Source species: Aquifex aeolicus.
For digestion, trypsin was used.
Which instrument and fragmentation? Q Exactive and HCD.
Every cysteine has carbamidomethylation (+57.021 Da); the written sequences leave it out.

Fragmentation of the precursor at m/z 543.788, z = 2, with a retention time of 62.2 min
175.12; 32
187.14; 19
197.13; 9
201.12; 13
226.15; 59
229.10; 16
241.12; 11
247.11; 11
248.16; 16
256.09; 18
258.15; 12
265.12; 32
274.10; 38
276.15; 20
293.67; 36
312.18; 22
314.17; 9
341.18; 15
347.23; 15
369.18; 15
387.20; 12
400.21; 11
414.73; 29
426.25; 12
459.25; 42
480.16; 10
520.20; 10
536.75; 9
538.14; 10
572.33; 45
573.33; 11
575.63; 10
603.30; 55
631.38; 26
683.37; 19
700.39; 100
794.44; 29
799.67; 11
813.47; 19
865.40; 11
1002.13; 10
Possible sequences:
#1 GDTIQIFHR - 0.99
PTMs: none; Calculated mass: 1085.5618 Da; Explained intensity: 37%; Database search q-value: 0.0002; Protein match: Uncharacterized HTH-type transcriptional regulator aq_603 (aq_603, O66861); Protein's organism: Aquifex aeolicus; Precursor neutral mass: 1085.561 Da
Marked peaks: y1 175.12; b3-H2O 256.09; b3 274.10; y2 312.18; b4-H2O 369.18; y3 459.25; y4 572.33; y5 700.39; y6 813.47